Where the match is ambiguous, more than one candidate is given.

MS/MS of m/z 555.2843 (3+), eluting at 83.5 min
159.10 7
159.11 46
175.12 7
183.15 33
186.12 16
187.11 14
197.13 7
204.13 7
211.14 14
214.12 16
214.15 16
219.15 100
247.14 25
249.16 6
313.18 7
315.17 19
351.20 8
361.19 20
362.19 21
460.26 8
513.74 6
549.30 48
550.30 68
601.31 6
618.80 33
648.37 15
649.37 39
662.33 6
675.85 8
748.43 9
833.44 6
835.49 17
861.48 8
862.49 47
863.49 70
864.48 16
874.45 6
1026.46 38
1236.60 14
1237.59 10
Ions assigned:
* 175.12 = y1+ +R
* 601.31 = y5+
* 1026.46 = y8+ +YDF
* 513.74 = y8++
* 1236.60 = y10+ +PI
* 618.80 = y10++
* 187.11 = b2+ +SV
* 315.17 = b3+ +Q
* 159.11 = a2+
Sequences that fit:
- SVQIPIYDFTTHSR 90%
PTMs: none; Molecular formula: C75H114N20O23; Monoisotopic mass: 1662.8366 Da; Cleavages seen: 6 of 13; Neutral mass: 1662.831 Da
Looks chimeric with: FVNVVPTFGK [z=2] - y2+ 204.13, b2+ 247.14, y3+ 351.20, b3+ 361.19, b4+ 460.26, y5+ 549.30, y6+ 648.37, y8+ 861.48

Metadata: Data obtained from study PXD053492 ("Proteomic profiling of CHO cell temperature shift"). Sample organism: Cricetulus griseus. Protease: trypsin. Note that the data were acquired on Orbitrap Eclipse with HCD fragmentation.